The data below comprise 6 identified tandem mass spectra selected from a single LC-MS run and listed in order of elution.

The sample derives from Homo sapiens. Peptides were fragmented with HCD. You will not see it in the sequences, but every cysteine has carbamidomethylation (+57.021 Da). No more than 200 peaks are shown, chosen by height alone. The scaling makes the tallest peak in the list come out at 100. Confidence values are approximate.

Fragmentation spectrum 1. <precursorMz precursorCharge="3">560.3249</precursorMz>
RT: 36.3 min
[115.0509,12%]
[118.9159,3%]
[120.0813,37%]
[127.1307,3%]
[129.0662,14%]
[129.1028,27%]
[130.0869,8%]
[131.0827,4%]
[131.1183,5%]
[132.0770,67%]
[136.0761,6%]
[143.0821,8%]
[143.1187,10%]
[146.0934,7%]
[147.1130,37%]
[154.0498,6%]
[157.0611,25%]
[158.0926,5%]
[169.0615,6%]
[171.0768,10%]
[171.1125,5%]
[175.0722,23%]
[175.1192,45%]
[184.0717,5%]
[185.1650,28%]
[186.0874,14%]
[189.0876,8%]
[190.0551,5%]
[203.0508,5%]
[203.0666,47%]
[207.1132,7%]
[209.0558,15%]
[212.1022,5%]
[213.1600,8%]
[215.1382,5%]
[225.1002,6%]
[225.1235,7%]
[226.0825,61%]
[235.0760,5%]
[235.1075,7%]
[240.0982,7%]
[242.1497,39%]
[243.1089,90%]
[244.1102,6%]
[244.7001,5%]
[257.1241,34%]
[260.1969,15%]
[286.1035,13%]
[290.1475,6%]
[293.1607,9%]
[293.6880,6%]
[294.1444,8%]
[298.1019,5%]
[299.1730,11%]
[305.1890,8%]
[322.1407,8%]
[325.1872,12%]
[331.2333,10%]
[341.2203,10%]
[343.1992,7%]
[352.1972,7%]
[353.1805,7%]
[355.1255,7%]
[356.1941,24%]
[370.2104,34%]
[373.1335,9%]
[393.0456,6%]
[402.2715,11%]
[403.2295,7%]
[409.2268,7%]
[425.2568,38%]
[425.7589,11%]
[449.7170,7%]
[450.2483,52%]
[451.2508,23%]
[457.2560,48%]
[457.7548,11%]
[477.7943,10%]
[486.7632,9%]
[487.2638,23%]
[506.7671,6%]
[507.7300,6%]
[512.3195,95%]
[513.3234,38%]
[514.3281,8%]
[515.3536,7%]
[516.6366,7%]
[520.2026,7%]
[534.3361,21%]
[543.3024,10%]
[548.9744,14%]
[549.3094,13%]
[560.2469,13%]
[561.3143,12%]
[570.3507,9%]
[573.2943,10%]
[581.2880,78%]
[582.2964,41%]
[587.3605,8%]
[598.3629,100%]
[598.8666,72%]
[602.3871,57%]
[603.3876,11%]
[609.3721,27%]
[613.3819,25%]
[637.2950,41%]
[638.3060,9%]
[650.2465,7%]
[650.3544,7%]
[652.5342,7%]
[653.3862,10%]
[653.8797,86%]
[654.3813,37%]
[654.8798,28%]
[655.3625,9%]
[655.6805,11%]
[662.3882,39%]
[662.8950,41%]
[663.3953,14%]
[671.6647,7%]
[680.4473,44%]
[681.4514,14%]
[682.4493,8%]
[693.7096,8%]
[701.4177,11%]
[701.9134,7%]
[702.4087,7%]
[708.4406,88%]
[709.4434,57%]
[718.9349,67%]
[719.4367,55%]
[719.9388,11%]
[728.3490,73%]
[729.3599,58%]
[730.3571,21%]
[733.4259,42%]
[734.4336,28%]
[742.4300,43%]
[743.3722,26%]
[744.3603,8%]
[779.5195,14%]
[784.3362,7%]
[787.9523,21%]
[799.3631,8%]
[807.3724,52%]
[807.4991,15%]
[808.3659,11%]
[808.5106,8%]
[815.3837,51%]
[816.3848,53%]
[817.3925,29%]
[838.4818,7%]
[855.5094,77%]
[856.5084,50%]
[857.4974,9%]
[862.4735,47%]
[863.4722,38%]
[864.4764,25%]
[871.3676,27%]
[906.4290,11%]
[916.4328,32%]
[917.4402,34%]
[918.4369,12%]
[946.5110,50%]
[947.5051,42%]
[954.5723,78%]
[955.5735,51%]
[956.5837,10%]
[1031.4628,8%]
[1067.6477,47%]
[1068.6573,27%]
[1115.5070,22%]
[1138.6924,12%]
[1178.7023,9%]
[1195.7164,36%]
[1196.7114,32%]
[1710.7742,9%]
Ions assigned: 129.1028 = y1-H2O, 130.0869 = y1-NH3, 147.1130 = y1, 225.1002 = b2-H2O, 226.0825 = b2-NH3, 242.1497 = internal-GAI, 243.1089 = b2, 244.1102 = b2 13C, 257.1241 = internal-QGA, 299.1730 = internal-LQG, 341.2203 = internal-GAIV, 343.1992 = y3-NH3, 356.1941 = b3, 370.2104 = internal-QLQ, 477.7943 = y8^2+, 534.3361 = y9^2+, 598.3629 = y11^2+, 598.8666 = y11^2+ 13C, 613.3819 = y5, 653.3862 = y12-H2O^2+, 653.8797 = y12-NH3^2+, 654.3813 = y12-NH3^2+ 13C, 654.8798 = y12-NH3^2+ 13C2, 662.3882 = y12^2+, 662.8950 = y12^2+ 13C, 663.3953 = y12^2+ 13C2, 718.9349 = y13^2+, 719.4367 = y13^2+ 13C, 719.9388 = y13^2+ 13C2, 742.4300 = y6, 838.4818 = y7-NH3, 855.5094 = y7, 856.5084 = y7 13C, 954.5723 = y8, 955.5735 = y8 13C, 956.5837 = y8 13C2, 1067.6477 = y9, 1068.6573 = y9 13C, 1138.6924 = y10, 1178.7023 = y11-NH3, 1195.7164 = y11, 1196.7114 = y11 13C
Hits:
1) NQLQGAIVIERPNVK 99%
Precursor error: +0.2 ppm
Intensity explained: 37%
Protein: Vacuolar protein sorting-associated protein 4B (VPS4B, O75351)

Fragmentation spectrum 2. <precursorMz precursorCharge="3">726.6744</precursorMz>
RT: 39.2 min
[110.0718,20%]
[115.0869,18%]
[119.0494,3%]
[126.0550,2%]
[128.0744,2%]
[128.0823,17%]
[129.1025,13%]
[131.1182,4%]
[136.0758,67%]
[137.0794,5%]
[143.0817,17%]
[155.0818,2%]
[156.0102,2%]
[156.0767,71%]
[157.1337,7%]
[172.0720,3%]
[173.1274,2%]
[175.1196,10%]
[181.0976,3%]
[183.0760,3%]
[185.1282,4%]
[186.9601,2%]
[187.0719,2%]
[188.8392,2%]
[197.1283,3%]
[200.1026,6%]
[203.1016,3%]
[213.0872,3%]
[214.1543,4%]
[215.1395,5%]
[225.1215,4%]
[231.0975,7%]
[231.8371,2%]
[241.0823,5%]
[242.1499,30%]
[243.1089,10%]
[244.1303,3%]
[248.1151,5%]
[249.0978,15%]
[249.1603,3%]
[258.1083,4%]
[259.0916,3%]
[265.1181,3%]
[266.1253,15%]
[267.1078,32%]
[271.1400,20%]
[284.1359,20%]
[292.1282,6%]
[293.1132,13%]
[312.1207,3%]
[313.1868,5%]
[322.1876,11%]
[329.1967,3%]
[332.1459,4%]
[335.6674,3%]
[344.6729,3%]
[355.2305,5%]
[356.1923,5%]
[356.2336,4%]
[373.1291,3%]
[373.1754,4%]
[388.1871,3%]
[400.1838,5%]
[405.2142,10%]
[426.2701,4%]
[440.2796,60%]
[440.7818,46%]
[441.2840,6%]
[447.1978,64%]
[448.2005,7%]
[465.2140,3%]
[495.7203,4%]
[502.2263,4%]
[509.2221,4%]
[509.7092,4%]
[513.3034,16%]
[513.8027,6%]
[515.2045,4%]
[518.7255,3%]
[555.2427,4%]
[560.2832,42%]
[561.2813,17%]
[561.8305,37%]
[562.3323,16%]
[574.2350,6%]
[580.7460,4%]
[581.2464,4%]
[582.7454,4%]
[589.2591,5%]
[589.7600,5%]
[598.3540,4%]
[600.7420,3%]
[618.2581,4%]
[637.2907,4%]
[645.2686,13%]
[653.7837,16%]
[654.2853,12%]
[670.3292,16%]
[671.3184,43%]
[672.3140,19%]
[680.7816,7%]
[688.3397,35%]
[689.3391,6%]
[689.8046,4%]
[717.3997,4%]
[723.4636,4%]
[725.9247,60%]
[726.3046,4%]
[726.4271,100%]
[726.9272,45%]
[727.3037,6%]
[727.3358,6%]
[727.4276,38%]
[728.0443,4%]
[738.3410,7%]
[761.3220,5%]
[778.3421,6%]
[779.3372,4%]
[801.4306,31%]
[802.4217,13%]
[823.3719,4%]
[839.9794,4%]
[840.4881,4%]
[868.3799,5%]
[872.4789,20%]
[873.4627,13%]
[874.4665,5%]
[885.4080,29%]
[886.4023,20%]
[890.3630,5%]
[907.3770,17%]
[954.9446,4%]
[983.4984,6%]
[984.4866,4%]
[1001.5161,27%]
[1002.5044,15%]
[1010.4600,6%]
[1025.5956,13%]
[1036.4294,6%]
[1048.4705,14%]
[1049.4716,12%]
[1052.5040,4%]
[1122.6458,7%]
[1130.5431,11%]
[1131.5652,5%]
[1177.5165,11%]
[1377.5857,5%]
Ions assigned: 110.0718 = immonium H, 115.0869 = a2, 136.0758 = immonium Y, 137.0794 = immonium Y 13C, 143.0817 = b2, 156.0767 = y1, 157.1337 = internal-AL-CO, 172.0720 = internal-GN, 185.1282 = internal-AL, 200.1026 = internal-AQ, 214.1543 = internal-LQ-CO, 231.0975 = internal-EE-CO, 241.0823 = internal-EE-H2O, 242.1499 = internal-LQ, 243.1089 = internal-AGN, 244.1303 = internal-DK, 258.1083 = internal-QE, 259.0916 = internal-EE, 265.1181 = internal-YE-CO, 266.1253 = y2-H2O, 267.1078 = y2-NH3, 271.1400 = b3, 284.1359 = y2, 292.1282 = internal-YQ, 293.1132 = internal-YE, 313.1868 = internal-ALQ, 344.6729 = y5^2+, 400.1838 = b4, 405.2142 = internal-QLY, 426.2701 = internal-ALQL, 447.1978 = y3, 448.2005 = y3 13C, 515.2045 = b5, 560.2832 = y4, 561.2813 = y4 13C, 580.7460 = b11-NH3^2+, 581.2464 = b11-NH3^2+ 13C, 589.2591 = b11^2+, 589.7600 = b11^2+ 13C, 645.2686 = b12-NH3^2+, 653.7837 = b12^2+, 654.2853 = b12^2+ 13C, 671.3184 = y5-NH3, 680.7816 = b13-NH3^2+, 688.3397 = y5, 689.3391 = y5 13C, 801.4306 = y6, 868.3799 = b9-NH3, 872.4789 = y7, 885.4080 = b9, 983.4984 = y8-H2O, 984.4866 = y8-NH3, 1001.5161 = y8, 1048.4705 = b10, 1049.4716 = b10 13C, 1130.5431 = y9, 1177.5165 = b11, 1377.5857 = b13
Hits:
1) AAQEDKAGNYEEALQLYQH 99%
Precursor error: -0.5 ppm
Intensity explained: 50%
Protein: Vacuolar protein sorting-associated protein 4B (VPS4B, O75351)

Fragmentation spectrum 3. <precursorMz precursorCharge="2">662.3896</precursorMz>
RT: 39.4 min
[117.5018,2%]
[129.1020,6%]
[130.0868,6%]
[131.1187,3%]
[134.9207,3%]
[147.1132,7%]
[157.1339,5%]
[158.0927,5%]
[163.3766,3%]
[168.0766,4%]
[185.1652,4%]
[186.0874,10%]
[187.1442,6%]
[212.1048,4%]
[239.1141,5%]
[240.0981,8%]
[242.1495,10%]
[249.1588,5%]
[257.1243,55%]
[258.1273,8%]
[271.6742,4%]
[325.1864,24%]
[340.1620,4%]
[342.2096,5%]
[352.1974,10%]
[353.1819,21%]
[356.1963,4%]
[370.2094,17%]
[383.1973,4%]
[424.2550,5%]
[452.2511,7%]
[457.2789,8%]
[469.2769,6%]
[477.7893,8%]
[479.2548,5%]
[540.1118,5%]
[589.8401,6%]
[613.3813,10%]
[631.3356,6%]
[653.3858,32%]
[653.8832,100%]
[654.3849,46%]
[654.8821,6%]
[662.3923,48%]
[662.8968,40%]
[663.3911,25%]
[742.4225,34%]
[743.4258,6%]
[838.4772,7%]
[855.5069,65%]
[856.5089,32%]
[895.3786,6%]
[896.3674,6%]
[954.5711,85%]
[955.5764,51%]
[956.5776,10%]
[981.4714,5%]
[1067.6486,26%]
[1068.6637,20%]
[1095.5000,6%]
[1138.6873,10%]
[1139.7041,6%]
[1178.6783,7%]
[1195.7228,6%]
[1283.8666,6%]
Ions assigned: 129.1020 = y1-H2O, 130.0868 = y1-NH3, 147.1132 = y1, 158.0927 = a2, 168.0766 = b2-H2O, 186.0874 = b2, 212.1048 = internal-PN, 239.1141 = b3-H2O, 240.0981 = b3-NH3, 242.1495 = internal-GAI, 257.1243 = b3, 258.1273 = b3 13C, 352.1974 = b4-H2O, 353.1819 = b4-NH3, 370.2094 = b4, 452.2511 = b5-NH3, 457.2789 = y4, 469.2769 = b5, 477.7893 = y8^2+, 589.8401 = y11-NH3^2+, 613.3813 = y5, 653.3858 = p-H2O^2+, 653.8832 = p-NH3^2+, 654.3849 = p-NH3^2+ 13C, 654.8821 = p-NH3^2+ 13C2, 662.3923 = p^2+, 662.8968 = p^2+ 13C, 742.4225 = y6, 743.4258 = y6 13C, 838.4772 = y7-NH3, 855.5069 = y7, 856.5089 = y7 13C, 954.5711 = y8, 955.5764 = y8 13C, 956.5776 = y8 13C2, 1067.6486 = y9, 1138.6873 = y10, 1178.6783 = y11-NH3, 1195.7228 = y11
Hits:
1) QGAIVIERPNVK 99%
Precursor error: -1.8 ppm
Intensity explained: 82%
Protein: Vacuolar protein sorting-associated protein 4B (VPS4B, O75351)

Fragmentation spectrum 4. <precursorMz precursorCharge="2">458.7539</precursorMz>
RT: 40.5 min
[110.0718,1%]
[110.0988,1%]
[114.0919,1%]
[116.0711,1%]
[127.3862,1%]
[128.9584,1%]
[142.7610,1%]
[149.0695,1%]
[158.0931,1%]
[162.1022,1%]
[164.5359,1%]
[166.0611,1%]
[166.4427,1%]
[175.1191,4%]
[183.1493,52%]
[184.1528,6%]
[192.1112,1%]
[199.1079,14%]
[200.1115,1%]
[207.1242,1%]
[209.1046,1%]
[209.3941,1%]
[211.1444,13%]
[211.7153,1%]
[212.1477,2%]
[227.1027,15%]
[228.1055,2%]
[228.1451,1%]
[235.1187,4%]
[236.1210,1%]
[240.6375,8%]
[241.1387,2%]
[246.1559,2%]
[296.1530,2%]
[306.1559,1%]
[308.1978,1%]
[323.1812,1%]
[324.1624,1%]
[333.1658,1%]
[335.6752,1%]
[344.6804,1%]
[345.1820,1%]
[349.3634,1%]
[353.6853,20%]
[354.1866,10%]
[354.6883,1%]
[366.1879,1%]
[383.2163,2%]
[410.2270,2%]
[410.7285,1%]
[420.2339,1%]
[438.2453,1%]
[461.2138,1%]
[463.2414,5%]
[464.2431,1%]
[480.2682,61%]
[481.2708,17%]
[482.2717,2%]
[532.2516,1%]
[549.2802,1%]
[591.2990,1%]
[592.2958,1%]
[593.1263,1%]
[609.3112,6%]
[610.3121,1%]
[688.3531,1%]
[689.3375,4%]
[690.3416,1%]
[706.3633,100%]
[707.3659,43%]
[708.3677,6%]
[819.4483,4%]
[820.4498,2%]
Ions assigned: 110.0718 = immonium H, 158.0931 = y1-NH3, 175.1191 = y1, 183.1493 = a2, 184.1528 = a2 13C, 199.1079 = internal-PE-CO, 200.1115 = internal-PE-CO 13C, 207.1242 = internal-PH-CO, 209.1046 = internal-HA, 211.1444 = b2, 212.1477 = b2 13C, 227.1027 = internal-PE, 228.1055 = internal-PE 13C, 228.1451 = y2-H2O, 235.1187 = internal-PH, 236.1210 = internal-PH 13C, 240.6375 = y4^2+, 241.1387 = y4^2+ 13C, 246.1559 = y2, 296.1530 = y5-H2O^2+, 306.1559 = internal-PHA, 308.1978 = b3, 344.6804 = y6-H2O^2+, 345.1820 = y6-H2O^2+ 13C, 353.6853 = y6^2+, 354.1866 = y6^2+ 13C, 354.6883 = y6^2+ 13C2, 366.1879 = y3-NH3, 383.2163 = y3, 410.2270 = y7^2+, 410.7285 = y7^2+ 13C, 461.2138 = internal-PEPH, 463.2414 = y4-NH3, 464.2431 = y4-NH3 13C, 480.2682 = y4, 481.2708 = y4 13C, 482.2717 = y4 13C2, 532.2516 = internal-PEPHA, 591.2990 = y5-H2O, 609.3112 = y5, 610.3121 = y5 13C, 688.3531 = y6-H2O, 689.3375 = y6-NH3, 690.3416 = y6-NH3 13C, 706.3633 = y6, 707.3659 = y6 13C, 708.3677 = y6 13C2, 819.4483 = y7, 820.4498 = y7 13C
Hits:
1) PLPEPHAR 99%
Precursor error: +0.7 ppm
Intensity explained: 98%
Protein: Vacuolar protein sorting-associated protein 4B (VPS4B, O75351)

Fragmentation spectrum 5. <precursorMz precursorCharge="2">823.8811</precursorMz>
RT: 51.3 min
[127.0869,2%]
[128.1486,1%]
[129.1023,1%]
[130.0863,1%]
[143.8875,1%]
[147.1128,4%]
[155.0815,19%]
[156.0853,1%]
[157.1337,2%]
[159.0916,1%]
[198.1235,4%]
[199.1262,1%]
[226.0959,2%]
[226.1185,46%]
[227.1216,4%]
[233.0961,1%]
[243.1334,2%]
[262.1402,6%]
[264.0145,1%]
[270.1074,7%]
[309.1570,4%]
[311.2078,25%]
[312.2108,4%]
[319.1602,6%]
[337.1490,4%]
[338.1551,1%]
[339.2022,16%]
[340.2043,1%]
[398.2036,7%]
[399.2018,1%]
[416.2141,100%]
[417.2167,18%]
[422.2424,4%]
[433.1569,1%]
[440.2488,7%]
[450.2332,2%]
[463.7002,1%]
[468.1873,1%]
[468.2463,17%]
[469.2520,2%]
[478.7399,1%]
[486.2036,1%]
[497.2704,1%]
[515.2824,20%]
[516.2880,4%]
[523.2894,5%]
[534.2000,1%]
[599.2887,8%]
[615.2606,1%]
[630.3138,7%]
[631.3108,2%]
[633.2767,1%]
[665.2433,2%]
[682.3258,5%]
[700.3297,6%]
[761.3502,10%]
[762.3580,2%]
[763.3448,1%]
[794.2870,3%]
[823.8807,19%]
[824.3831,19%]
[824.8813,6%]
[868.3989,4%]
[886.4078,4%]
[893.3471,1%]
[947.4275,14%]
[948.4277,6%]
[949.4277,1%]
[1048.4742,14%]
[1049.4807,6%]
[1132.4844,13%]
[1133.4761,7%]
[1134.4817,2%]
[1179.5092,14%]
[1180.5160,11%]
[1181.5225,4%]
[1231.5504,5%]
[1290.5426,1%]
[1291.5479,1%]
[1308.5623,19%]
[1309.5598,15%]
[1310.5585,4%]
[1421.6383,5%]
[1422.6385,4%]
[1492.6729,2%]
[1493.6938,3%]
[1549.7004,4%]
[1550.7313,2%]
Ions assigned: 127.0869 = a2, 129.1023 = y1-H2O, 130.0863 = y1-NH3, 147.1128 = y1, 155.0815 = b2, 156.0853 = b2 13C, 159.0916 = immonium W, 198.1235 = a3, 199.1262 = a3 13C, 226.1185 = b3, 227.1216 = b3 13C, 233.0961 = internal-MT, 243.1334 = internal-IE, 262.1402 = y2, 270.1074 = internal-PGD, 311.2078 = a4, 312.2108 = a4 13C, 319.1602 = y3, 339.2022 = b4, 340.2043 = b4 13C, 398.2036 = y4-H2O, 416.2141 = y4, 417.2167 = y4 13C, 433.1569 = internal-WMD, 440.2488 = a5, 450.2332 = b5-H2O, 468.2463 = b5, 469.2520 = b5 13C, 497.2704 = y5-H2O, 515.2824 = y5, 516.2880 = y5 13C, 534.2000 = internal-TWMD, 599.2887 = b6, 630.3138 = y6, 682.3258 = b7-H2O, 700.3297 = b7, 761.3502 = y7, 762.3580 = y7 13C, 823.8807 = p^2+, 824.3831 = p^2+ 13C, 824.8813 = p^2+ 13C2, 868.3989 = b8-H2O, 886.4078 = b8, 947.4275 = y8, 948.4277 = y8 13C, 949.4277 = y8 13C2, 1048.4742 = y9, 1049.4807 = y9 13C, 1132.4844 = b10, 1179.5092 = y10, 1180.5160 = y10 13C, 1181.5225 = y10 13C2, 1231.5504 = b11, 1290.5426 = y11-H2O, 1291.5479 = y11-NH3, 1308.5623 = y11, 1309.5598 = y11 13C, 1310.5585 = y11 13C2, 1421.6383 = y12, 1422.6385 = y12 13C, 1492.6729 = y13, 1549.7004 = y14
Hits:
1) PGAIEMTWMDVPGDK 99%
Precursor error: -0.2 ppm
Intensity explained: 91%
Protein: Vacuolar protein sorting-associated protein 4B (VPS4B, O75351)

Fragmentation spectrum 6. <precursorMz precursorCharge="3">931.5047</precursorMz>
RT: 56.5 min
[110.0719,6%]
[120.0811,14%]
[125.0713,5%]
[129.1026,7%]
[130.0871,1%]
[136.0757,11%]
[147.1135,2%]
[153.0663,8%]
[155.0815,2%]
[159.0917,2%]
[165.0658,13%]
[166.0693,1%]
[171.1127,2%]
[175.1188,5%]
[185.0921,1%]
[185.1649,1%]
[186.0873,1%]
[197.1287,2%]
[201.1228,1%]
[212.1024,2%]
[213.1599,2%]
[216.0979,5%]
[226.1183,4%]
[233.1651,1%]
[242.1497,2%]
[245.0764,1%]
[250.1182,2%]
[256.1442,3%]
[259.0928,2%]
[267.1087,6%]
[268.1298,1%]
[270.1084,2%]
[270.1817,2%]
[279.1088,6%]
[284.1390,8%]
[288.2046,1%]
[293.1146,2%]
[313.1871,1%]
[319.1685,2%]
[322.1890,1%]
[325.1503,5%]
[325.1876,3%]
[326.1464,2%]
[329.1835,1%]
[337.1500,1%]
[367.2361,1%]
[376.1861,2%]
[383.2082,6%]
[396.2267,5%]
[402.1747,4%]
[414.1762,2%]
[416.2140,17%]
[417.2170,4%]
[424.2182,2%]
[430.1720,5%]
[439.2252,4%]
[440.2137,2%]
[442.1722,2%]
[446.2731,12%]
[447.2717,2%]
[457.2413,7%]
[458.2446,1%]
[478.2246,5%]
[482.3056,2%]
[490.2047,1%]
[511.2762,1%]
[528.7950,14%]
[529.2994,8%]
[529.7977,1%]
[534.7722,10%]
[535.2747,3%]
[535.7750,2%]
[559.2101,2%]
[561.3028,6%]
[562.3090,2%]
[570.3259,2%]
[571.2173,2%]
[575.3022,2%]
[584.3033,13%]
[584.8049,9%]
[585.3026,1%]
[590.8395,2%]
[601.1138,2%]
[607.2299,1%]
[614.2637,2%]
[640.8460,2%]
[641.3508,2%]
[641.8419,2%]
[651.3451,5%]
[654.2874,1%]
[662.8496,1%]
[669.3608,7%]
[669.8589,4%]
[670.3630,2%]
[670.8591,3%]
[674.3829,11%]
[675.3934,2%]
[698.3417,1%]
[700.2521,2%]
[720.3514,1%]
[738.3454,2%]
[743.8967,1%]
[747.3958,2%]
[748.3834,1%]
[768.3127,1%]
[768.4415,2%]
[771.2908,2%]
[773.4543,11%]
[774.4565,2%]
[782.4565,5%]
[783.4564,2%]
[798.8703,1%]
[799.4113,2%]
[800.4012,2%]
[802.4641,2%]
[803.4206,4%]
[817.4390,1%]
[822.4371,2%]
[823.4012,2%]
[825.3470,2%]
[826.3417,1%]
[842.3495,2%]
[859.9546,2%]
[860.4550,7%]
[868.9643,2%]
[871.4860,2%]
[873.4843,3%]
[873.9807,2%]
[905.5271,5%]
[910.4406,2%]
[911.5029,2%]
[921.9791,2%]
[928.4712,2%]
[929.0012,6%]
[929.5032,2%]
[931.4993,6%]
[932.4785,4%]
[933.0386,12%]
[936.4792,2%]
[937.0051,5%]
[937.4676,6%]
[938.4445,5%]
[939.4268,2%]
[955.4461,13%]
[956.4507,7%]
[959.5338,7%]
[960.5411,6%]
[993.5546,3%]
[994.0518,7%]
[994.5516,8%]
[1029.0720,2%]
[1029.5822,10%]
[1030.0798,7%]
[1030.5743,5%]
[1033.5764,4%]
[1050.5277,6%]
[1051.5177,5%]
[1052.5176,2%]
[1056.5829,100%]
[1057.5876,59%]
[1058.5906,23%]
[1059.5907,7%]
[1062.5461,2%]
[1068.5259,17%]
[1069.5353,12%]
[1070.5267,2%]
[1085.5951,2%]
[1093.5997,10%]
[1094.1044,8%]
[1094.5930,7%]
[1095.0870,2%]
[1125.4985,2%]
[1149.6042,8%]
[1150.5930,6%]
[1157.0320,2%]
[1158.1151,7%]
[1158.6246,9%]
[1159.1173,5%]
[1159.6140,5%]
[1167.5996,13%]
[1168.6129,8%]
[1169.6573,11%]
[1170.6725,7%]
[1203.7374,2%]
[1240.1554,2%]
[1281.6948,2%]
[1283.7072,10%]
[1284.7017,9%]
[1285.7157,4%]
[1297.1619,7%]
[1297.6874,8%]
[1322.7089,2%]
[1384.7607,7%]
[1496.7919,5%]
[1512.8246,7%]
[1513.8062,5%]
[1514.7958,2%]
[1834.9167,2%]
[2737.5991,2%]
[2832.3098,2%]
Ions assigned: 159.0917 = immonium W, 171.1127 = internal-GI, 175.1188 = y1, 185.1649 = internal-LV-CO, 186.0873 = b2, 213.1599 = internal-LV, 216.0979 = internal-TN, 242.1497 = internal-LGA, 256.1442 = internal-PW-CO, 268.1298 = b3-NH3, 270.1817 = internal-VLG, 284.1390 = internal-PW, 288.2046 = y2, 313.1871 = internal-GVGV, 325.1503 = b4-NH3, 325.1876 = internal-NIP, 329.1835 = y6-NH3^2+, 383.2082 = internal-PWV, 424.2182 = b5-NH3, 446.2731 = y4, 528.7950 = y9^2+, 529.2994 = y9^2+ 13C, 529.7977 = y9^2+ 13C2, 561.3028 = y5, 562.3090 = y5 13C, 674.3829 = y6, 768.3127 = b8-NH3, 773.4543 = y7, 774.4565 = y7 13C, 825.3470 = b9-NH3, 842.3495 = b9, 931.4993 = p^3+, 955.4461 = b10, 956.4507 = b10 13C, 959.5338 = y8, 960.5411 = y8 13C, 1050.5277 = b11-H2O, 1051.5177 = b11-NH3, 1052.5176 = b11-NH3 13C, 1056.5829 = y9, 1057.5876 = y9 13C, 1058.5906 = y9 13C2, 1059.5907 = y9 13C3, 1068.5259 = b11, 1069.5353 = b11 13C, 1149.6042 = b12-H2O, 1167.5996 = b12, 1168.6129 = b12 13C, 1169.6573 = y10, 1283.7072 = y11, 1284.7017 = y11 13C, 1285.7157 = y11 13C2, 1384.7607 = y12, 1512.8246 = y14
Hits:
1) QGVGVDNDGILVLGATNIPWVLDSAIR 99%
Precursor error: +1.9 ppm
Intensity explained: 47%
Protein: Vacuolar protein sorting-associated protein 4B (VPS4B, O75351)